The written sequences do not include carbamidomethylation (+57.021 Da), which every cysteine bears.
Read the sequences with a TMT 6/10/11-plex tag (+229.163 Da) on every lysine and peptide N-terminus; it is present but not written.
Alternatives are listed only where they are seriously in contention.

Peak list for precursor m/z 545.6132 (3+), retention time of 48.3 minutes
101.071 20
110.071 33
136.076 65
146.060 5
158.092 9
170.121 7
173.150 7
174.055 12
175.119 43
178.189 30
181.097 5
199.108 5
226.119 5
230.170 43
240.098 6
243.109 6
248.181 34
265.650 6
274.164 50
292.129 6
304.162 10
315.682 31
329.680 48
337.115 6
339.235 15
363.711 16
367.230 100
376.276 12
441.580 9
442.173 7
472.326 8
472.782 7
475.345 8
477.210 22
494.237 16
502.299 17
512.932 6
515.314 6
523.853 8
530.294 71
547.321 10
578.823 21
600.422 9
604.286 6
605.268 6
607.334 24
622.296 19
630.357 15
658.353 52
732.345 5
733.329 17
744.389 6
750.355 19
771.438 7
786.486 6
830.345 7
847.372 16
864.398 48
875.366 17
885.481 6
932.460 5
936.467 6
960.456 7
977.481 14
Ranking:
- HYQINQQW[Trp->Kynurenin]ER (prob. 0.90)
Chemical formula: C69[13C]4H108N21[15N]O21 | Calculated monoisotopic mass: 1633.8164 Da | Explained intensity: 66% | Cleavages seen: 9 of 9 | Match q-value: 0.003 | Protein match: Fibronectin (FN1, P02751) | Location: 58-67 | Measured neutral mass: 1633.818 Da | Order taken from the database: none
Assigned peaks:
immonium Q 101.071
immonium H 110.071
immonium Y 136.076
y1-NH3 158.092
y1 175.119
cleaved tag 230.170
internal-NQ 243.109
b2^2 265.650
internal-YQ 292.129
y2 304.162
b3^2 329.680
a1 339.235
b1 367.230
y3-NH3 477.210
y3 494.237
a2 502.299
b2 530.294
y4-H2O 604.286
y4-NH3 605.268
y4 622.296
a3 630.357
b3 658.353
y5-H2O 732.345
y5-NH3 733.329
y5 750.355
b4 771.438
y6-NH3 847.372
y6 864.398
b5 885.481
y7-NH3 960.456
y7 977.481

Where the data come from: The sample was obtained from Homo sapiens. Cleavage enzyme: trypsin. Acquisition details: instrument Q Exactive, fragmentation HCD.